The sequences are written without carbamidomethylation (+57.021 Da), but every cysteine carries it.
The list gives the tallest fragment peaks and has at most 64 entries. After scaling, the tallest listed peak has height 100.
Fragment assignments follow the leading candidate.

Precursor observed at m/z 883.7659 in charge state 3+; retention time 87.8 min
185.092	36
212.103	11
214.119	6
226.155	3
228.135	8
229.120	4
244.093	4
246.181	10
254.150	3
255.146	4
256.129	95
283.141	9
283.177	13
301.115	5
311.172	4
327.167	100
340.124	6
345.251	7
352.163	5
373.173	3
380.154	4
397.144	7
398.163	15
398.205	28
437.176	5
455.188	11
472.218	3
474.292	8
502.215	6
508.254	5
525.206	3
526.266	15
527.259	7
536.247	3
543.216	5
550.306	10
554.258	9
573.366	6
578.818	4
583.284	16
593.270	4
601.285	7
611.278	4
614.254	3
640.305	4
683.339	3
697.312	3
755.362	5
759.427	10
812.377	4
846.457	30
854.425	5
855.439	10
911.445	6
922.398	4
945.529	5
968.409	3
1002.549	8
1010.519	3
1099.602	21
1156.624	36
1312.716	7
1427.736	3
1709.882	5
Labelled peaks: 246.181 is y2 +VK, 345.251 is y3 +V, 474.292 is y4 +E, 573.366 is y5 +V, 759.427 is y7 +GE, 846.457 is y8 +S, 945.529 is y9 +V, 1002.549 is y10 +G, 1099.602 is y11 +P, 550.306 is y11^2, 1156.624 is y12 +G, 578.818 is y12^2, 1312.716 is y14 +GV, 1427.736 is y15 +D, 1709.882 is y19, 855.439 is y19^2, 185.092 is b2 +(+42.01)-AA, 256.129 is b3 +A, 327.167 is b4 +A, 398.205 is b5 +A, 526.266 is b6 +Q, 583.284 is b7 +G, 640.305 is b8 +G, 911.445 is y20-17^2, 508.254 is b6-18, 922.398 is b12-18, 228.135 is a3, 212.103 is internal PGG, 214.119 is internal AAA, 229.120 is internal EV, 244.093 is internal GGE, 254.150 is internal VGP, 283.141 is internal PGGA, 301.115 is internal GGGE, 311.172 is internal GVGP, 373.173 is internal VSGE, 455.188 is internal PGGADG
Hits:
1. (+42.01)-AAAAAQGGGGGEPGGADGVGPGVSGEVEVVK 99%
Mods: acetylation on the N-terminus
Calculated monoisotopic mass: 2648.2678 Da
Explained intensity: 79%
Bonds covered: 20 of 30
Order taken from the database: A1-A2, G9-E12, P13-A16, G18-V19, G25-E26, V30-K31

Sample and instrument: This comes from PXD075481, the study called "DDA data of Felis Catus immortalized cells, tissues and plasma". The material is from Felis catus. Resource study building a PeptideAtlas of the domestic cat proteome from immortalized feline cell lines, several tissues and serum using DDA proteomics. Tissues come from a single healthy cat, acquired as technical replicate runs; the aim is identification coverage, not comparison between groups. Recorded for this sample: material: brain tissue; health: healthy. The protease used was trypsin. The measurements used Q Exactive HF as the mass spectrometer and HCD for fragmentation.